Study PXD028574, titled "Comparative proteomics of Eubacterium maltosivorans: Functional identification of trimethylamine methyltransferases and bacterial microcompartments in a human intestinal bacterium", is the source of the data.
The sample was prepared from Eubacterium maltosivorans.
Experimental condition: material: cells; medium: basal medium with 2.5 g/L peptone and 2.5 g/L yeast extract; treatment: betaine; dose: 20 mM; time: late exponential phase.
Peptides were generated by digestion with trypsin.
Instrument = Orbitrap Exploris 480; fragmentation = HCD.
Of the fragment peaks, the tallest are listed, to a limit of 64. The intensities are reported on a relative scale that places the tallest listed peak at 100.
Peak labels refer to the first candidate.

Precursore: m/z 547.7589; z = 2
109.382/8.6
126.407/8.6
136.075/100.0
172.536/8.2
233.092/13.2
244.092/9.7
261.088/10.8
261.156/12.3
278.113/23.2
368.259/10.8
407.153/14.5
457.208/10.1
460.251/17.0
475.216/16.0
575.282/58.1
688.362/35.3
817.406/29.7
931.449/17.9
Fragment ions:
m/z 261.156: y2
m/z 460.251: y4
m/z 575.282: y5
m/z 688.362: y6
m/z 817.406: y7
m/z 931.449: y8
m/z 278.113: b2
m/z 407.153: b3
m/z 261.088: b2-NH3
m/z 244.092: int NE
m/z 136.075: Y immonium
Candidates:
1. YNEIDAQNK: 99%
Elemental formula: C46H71N13O18 | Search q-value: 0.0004 | Protein match: YicC family protein (CPZ25_006725, A0A4P9C8D9) | Protein's organism: Eubacterium maltosivorans | Measured neutral mass: 1093.503 Da